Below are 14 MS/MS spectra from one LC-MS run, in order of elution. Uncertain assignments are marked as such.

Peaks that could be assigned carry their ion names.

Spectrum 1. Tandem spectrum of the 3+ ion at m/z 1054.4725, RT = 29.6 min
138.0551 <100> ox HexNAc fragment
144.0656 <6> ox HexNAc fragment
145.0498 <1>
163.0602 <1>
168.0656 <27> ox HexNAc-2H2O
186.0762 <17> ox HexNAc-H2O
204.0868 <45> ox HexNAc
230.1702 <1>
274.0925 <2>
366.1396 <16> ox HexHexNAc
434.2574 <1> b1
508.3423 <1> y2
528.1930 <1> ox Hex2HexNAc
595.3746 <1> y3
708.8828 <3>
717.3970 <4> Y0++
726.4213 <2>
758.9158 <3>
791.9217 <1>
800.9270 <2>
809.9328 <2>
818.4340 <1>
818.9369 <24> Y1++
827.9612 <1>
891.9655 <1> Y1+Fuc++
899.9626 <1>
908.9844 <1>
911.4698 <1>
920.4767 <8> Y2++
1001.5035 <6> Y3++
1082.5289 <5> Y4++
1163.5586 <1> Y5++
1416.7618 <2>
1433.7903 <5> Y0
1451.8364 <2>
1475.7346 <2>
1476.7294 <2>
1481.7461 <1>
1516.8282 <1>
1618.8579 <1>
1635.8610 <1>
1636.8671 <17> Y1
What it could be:
1. [+304.2071]-EN[+1727.6130]GSFSGK[+304.2071], 90%
Monoisotopic mass: 3160.3937 Da
Precursor error: +0.6 ppm
Measured neutral mass: 3160.396 Da

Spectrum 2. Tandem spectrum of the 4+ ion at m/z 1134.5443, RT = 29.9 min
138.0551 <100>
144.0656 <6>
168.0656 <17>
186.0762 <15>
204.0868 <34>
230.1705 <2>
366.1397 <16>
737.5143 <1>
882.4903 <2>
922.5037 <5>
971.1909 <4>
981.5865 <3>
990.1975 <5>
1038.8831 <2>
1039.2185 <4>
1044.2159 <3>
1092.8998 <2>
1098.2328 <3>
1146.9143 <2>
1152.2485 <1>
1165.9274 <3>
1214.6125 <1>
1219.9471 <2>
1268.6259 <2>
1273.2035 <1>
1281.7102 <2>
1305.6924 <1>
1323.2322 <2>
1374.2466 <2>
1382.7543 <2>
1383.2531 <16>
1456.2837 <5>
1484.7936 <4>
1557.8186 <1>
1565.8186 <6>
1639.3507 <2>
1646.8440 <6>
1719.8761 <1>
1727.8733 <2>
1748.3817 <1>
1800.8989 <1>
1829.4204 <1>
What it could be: not identified
Measured neutral mass: 4534.148 Da

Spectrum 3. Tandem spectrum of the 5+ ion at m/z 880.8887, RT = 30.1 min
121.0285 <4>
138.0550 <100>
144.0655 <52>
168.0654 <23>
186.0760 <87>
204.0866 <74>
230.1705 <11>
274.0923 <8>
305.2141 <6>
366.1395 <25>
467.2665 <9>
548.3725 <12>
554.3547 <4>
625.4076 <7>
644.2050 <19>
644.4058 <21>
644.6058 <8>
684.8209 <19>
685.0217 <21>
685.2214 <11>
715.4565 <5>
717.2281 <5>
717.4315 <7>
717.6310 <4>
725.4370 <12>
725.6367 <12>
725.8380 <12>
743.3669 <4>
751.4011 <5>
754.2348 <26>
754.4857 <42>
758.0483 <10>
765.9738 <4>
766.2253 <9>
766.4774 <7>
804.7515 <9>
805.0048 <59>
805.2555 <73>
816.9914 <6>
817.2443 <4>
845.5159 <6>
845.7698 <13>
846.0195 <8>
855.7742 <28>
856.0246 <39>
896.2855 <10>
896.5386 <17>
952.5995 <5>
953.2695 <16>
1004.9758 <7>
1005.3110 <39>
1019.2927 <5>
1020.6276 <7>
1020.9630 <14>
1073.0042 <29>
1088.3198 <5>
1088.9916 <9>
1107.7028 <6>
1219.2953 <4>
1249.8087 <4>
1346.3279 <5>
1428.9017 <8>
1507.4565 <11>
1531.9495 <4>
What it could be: none found
Measured neutral mass: 4399.407 Da

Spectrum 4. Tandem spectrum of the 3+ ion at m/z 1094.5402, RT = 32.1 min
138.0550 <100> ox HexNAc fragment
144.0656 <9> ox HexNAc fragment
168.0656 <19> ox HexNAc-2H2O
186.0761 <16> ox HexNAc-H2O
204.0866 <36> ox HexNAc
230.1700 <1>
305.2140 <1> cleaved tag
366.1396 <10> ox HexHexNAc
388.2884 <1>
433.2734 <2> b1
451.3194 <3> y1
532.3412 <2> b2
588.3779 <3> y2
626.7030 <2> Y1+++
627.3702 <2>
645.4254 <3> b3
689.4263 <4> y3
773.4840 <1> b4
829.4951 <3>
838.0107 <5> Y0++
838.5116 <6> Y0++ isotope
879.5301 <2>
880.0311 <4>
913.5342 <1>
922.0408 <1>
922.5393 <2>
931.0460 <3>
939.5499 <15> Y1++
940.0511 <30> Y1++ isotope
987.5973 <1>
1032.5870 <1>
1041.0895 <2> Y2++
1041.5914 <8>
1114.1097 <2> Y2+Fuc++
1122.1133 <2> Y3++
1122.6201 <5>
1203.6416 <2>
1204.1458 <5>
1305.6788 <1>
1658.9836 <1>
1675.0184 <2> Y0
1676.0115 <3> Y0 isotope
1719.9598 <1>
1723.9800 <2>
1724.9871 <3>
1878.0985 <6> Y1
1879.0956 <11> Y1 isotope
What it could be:
1. [+304.2071]-QVIQNVTHK[+304.2071] with an N-glycan of about 1607 Da, composition not settled, 90%
Measured neutral mass: 3280.599 Da

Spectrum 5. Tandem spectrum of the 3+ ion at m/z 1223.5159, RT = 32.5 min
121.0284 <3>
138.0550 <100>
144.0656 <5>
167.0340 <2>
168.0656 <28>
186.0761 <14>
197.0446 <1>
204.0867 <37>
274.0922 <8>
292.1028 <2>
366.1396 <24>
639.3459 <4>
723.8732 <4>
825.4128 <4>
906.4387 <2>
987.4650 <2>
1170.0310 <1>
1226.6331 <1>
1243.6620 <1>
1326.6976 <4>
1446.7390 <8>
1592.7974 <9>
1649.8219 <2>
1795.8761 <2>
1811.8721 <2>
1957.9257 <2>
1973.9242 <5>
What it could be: unknown
Measured neutral mass: 3667.526 Da

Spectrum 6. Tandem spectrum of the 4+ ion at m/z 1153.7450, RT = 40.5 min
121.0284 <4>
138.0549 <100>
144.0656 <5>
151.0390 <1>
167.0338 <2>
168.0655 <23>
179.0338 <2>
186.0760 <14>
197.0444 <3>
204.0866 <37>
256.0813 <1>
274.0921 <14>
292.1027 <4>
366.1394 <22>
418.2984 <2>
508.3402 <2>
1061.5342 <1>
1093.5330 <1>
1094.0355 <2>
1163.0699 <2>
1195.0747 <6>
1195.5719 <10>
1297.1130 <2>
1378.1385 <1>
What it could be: not identified
Measured neutral mass: 4610.951 Da

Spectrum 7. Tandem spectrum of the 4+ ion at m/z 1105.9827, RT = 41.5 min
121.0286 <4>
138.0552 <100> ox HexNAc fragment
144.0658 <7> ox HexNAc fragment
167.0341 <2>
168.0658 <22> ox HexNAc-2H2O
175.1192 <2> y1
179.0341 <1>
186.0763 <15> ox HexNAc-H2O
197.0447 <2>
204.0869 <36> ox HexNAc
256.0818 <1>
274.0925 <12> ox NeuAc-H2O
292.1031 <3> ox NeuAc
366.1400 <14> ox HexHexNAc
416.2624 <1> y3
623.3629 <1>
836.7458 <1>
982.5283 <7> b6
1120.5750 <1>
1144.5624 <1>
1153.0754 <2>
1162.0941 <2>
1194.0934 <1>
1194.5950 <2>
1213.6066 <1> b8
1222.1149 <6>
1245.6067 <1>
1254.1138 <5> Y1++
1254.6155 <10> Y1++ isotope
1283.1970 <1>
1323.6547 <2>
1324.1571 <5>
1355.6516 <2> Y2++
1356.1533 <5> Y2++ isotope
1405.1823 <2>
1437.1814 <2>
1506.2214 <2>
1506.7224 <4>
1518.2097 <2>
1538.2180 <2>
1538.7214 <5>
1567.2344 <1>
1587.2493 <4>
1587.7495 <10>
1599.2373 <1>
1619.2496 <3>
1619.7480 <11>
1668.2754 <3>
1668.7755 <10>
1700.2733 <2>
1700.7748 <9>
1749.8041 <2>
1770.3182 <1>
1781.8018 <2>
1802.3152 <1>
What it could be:
1. [+304.2071]-RGTFTDC[+57.0215]ALAN[+2116.7564]M[+15.9949]TEQIR, 90%
Monoisotopic mass: 4419.8887 Da
Precursor error: +2.9 ppm
Measured neutral mass: 4419.902 Da

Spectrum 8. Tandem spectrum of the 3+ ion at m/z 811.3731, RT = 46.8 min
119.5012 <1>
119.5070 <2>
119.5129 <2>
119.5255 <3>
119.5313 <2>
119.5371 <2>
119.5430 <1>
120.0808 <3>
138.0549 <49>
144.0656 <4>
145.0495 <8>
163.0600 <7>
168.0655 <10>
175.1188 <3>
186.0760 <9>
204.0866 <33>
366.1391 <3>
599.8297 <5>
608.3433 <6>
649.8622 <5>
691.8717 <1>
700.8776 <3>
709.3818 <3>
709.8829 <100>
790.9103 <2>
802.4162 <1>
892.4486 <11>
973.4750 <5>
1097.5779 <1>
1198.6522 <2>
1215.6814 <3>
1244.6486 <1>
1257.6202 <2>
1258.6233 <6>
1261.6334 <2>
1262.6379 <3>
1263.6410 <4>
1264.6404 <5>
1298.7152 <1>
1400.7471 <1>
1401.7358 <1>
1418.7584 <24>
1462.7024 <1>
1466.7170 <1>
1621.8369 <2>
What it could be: unknown
Measured neutral mass: 2431.097 Da

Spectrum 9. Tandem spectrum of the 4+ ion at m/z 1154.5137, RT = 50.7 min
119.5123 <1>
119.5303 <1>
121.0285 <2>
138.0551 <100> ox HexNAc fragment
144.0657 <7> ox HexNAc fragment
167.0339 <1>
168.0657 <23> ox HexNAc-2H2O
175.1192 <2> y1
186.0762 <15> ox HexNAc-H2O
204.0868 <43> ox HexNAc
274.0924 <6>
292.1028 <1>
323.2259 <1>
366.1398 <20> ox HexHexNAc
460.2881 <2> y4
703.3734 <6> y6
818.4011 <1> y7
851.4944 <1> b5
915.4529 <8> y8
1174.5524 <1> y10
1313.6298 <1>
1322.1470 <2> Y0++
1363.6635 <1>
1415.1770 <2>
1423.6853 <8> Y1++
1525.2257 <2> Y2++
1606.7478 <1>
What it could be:
1. [+304.2071]-GLTFQQNASSMC[+57.0215]VPDQDTAIR carrying about 1972 Da of N-glycan of unsettled composition, 90%
Measured neutral mass: 4614.026 Da

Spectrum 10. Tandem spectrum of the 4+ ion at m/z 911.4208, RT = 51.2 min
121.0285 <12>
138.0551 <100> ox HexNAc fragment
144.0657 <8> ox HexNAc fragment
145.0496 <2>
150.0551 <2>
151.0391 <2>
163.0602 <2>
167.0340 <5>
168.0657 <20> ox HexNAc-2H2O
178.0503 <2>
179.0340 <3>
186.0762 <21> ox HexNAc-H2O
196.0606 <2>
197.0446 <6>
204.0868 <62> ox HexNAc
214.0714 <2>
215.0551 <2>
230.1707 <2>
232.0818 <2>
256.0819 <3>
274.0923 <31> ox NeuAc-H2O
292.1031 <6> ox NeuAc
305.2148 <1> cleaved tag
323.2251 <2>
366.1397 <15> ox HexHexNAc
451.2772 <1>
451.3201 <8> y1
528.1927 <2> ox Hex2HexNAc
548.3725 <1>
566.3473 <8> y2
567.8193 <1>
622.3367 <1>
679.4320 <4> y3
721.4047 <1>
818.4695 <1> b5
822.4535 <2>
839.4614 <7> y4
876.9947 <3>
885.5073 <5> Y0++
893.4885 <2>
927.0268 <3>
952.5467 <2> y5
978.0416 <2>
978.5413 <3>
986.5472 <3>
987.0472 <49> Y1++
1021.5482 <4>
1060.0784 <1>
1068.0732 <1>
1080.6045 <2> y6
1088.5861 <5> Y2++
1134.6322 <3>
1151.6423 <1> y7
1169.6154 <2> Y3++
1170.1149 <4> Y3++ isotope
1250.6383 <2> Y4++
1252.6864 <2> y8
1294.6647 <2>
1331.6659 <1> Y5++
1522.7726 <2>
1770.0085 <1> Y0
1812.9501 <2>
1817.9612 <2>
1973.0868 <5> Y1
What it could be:
1. [+304.2071]-NVTAQIC[+57.0215]IDK[+304.2071] plus an N-glycan near 1873 Da; its composition is open, 90%
Measured neutral mass: 3641.654 Da

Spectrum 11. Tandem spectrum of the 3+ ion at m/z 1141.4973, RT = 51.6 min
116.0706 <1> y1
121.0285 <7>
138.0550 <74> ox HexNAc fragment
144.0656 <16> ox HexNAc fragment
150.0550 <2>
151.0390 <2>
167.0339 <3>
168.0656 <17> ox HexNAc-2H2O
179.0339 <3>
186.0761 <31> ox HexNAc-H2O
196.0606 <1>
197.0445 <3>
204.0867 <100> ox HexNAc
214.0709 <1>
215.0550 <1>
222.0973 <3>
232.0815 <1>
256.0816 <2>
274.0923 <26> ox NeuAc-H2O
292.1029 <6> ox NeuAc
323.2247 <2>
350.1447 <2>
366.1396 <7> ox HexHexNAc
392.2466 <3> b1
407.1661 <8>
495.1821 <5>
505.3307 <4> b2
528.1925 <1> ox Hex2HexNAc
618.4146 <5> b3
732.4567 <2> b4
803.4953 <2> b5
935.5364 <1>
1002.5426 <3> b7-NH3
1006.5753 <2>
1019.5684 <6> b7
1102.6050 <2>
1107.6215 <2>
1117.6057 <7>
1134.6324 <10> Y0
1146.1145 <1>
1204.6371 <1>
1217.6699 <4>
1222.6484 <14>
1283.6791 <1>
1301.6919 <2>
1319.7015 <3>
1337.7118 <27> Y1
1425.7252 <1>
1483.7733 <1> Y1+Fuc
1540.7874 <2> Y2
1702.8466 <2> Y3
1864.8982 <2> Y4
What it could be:
1. [+304.2071]-SIINATDP carrying about 2288 Da of N-glycan of unsettled composition, 90%
Measured neutral mass: 3421.470 Da

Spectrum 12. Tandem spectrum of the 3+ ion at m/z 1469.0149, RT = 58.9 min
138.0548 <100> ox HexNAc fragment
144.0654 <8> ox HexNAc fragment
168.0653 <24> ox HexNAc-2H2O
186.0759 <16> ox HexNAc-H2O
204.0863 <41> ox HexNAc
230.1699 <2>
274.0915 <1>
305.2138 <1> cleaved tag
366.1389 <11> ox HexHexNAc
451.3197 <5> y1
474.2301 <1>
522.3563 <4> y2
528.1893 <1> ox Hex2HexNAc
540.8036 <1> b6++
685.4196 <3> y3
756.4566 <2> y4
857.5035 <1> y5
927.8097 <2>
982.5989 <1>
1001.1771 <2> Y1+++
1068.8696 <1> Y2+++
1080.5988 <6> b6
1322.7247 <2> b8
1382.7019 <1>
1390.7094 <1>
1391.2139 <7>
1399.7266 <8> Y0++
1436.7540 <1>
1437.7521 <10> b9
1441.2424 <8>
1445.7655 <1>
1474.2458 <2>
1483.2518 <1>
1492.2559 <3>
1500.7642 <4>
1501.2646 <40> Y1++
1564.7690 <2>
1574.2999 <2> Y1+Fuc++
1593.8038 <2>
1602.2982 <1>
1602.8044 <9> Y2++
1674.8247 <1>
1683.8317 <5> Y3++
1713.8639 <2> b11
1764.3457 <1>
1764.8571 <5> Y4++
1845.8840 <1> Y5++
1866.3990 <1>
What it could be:
1. [+304.2071]-YELRVDLEDFEN[+1606.5867]NTAYAK[+304.2071], 90%
Monoisotopic mass: 4404.0287 Da
Precursor error: -1.3 ppm
Measured neutral mass: 4404.023 Da

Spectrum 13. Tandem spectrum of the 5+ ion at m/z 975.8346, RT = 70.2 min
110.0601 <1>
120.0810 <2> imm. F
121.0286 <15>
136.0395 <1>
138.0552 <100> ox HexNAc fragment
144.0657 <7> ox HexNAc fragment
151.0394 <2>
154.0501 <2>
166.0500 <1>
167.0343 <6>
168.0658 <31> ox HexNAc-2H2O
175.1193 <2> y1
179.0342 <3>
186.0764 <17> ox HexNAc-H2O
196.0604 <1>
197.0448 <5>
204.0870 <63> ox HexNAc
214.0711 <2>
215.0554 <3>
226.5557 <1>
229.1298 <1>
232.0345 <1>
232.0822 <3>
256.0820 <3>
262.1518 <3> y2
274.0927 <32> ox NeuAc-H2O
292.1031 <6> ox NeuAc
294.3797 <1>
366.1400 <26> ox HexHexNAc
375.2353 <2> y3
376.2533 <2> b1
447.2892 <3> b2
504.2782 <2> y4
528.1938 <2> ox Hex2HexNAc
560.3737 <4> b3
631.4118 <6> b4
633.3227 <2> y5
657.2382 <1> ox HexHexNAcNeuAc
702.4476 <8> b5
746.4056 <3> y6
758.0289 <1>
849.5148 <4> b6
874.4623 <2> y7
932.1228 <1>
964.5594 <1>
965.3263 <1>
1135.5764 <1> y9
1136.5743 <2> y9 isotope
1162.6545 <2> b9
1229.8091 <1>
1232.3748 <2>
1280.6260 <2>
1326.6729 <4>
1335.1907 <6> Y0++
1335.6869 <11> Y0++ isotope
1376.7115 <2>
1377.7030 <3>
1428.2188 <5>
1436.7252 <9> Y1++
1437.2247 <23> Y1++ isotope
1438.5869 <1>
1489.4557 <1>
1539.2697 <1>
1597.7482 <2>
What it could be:
1. [+304.2071]-AALAAFNAQNN[+2204.7724]GSNFQLEEISR picked at isotope +1, 90%
Monoisotopic mass: 4873.1254 Da
Measured neutral mass: 4874.137 Da (M+1 peak)

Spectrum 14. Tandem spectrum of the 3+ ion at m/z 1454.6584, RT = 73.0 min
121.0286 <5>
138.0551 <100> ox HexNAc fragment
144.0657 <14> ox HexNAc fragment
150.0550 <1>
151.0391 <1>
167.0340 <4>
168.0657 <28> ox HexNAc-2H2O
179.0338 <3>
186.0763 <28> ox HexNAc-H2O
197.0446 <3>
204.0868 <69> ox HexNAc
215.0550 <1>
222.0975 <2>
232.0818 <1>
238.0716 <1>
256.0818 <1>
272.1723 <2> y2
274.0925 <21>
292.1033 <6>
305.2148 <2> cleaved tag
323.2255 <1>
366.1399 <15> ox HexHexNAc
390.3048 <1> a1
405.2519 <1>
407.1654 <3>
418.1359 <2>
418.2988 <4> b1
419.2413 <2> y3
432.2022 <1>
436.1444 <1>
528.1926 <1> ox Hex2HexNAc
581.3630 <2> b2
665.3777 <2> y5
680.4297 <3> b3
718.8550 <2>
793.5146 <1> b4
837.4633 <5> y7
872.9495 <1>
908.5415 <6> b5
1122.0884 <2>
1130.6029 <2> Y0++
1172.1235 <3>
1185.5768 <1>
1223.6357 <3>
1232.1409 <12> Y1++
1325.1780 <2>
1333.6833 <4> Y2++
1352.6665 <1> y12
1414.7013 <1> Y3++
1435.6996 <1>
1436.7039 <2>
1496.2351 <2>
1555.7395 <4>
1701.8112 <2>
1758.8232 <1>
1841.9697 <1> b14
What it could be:
1. [+304.2071]-IYVLDGTQNDTAFVFPR with an N-glycan of about 2102 Da, composition not settled, 90%
Measured neutral mass: 4360.953 Da

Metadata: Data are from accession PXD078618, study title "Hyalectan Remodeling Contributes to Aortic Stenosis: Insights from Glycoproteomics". Organism(s): Homo sapiens. Sample details: material: aortic valve leaflet; extract: guanidine HCl extract, glycopeptide enriched (HILIC-Z); multiplexed groups: control valve, noncalcified and calcified regions of diseased valve, pooled reference. Protein digestion was performed with trypsin. Spectra from Orbitrap Ascend, fragmentation method HCD.